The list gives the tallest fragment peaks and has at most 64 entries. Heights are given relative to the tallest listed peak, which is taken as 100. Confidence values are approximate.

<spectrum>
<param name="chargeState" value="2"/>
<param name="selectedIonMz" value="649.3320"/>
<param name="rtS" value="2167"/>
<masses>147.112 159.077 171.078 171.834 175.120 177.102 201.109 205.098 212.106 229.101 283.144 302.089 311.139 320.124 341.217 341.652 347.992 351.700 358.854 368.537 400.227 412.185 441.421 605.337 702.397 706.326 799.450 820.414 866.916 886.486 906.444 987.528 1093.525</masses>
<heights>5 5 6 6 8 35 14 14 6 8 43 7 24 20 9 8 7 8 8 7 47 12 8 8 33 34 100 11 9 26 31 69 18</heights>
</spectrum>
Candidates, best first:
- YFTSPPPVYAR, probability 99%
Mods: none; Theoretical neutral mass: 1296.6503 Da; Precursor mass error: -0.6 ppm; Bonds covered: 6 of 10; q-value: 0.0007; Observed mass: 1296.649 Da; Stretches of unproven order: Y1-F2, P7-A10
Labelled peaks: 175.120 y1; 605.337 y5; 702.397 y6; 351.700 y6++; 799.450 y7; 400.227 y7++; 886.486 y8; 987.528 y9; 311.139 b2; 412.185 b3; 283.144 a2

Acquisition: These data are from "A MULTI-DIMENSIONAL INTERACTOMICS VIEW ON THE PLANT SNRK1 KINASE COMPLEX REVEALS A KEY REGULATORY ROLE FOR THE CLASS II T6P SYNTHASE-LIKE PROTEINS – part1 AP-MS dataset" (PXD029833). The sample analysed here came from Arabidopsis thaliana. The protein sample was treated with trypsin for digestion.